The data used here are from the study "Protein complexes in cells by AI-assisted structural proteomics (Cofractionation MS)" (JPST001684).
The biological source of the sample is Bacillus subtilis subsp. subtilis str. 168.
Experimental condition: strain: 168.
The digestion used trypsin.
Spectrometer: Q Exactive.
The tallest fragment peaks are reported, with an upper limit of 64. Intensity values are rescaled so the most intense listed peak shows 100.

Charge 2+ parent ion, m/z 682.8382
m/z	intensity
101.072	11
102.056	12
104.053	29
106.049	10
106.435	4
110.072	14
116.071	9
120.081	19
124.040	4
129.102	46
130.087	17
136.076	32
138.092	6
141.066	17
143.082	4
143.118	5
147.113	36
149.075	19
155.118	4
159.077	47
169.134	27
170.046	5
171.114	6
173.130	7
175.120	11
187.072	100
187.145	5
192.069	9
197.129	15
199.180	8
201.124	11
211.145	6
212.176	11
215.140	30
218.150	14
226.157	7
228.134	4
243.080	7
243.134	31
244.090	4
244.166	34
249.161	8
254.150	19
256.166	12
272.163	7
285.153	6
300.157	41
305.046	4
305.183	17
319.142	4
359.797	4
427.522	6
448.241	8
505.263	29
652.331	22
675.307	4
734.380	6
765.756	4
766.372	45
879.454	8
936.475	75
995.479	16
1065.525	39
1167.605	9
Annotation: 147.113 is y1, 218.150 is y2, 305.183 is y3, 448.241 is y4, 505.263 is y5, 652.331 is y6, 766.372 is y7, 879.454 is y8, 936.475 is y9, 1065.525 is y10, 187.072 is b2, 300.157 is b3, 129.102 is y1-H2O, 130.087 is y1-NH3, 201.124 is y2-NH3, 159.077 is a2, 272.163 is a3, 143.118 is internal GI-CO, 171.114 is internal GI, 215.140 is internal EL-CO, 228.134 is internal IN, 243.134 is internal EL, 319.142 is internal NFG, 102.056 is imm(E), 120.081 is imm(F)
Leading candidate: GELEGINFGE(me)SAK
Chance of being right: 0.90
Modifications: methylation on E10; Elemental formula: C59H93N15O22; Monoisotopic mass: 1363.6620 Da; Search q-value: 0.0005; Source protein: 2,3,4,5-tetrahydropyridine-2,6-dicarboxylate N-acetyltransferase (dapH, O34981); Location: 28-40; Protein's organism: Bacillus subtilis; Measured neutral mass: 1363.662 Da; Order taken from the database: G1-E2